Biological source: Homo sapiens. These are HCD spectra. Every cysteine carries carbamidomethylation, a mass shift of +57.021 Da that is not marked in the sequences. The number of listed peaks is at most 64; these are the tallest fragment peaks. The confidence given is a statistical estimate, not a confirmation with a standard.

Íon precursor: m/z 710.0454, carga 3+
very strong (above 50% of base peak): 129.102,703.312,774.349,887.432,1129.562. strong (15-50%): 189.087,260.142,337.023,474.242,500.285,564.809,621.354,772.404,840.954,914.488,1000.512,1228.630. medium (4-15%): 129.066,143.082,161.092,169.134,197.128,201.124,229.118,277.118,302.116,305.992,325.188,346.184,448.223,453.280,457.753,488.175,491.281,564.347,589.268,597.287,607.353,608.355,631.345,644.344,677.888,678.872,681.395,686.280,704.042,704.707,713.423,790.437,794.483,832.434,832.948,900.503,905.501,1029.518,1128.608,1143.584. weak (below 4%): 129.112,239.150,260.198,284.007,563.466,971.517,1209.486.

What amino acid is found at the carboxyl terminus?
The residue is arginine (R).

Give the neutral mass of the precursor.
That works out to 2127.114 Da: (m/z − 1.00728) × 3.

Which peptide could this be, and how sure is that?
[Acetyl]-VGVFKNGRVEIIANDQGNR
Match confidence: almost certain

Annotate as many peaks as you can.
346.184: y3, 474.242: y4, 589.268: y5, 703.312: y6, 774.349: y7, 887.432: y8, 1000.512: y9, 1129.562: y10, 1228.630: y11, 900.503: b8, 500.285: b9++, 1128.608: b10, 564.809: b10++, 621.354: b11++, 677.888: b12++, 713.423: b13++, 686.280: y6-NH3, 491.281: b9-H2O++, 704.042: prec-H2O+++, 201.124: int(VE-CO), 229.118: int(VE)

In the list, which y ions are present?
y3, y4, y5, y6, y7, y8, y9, y10 and y11.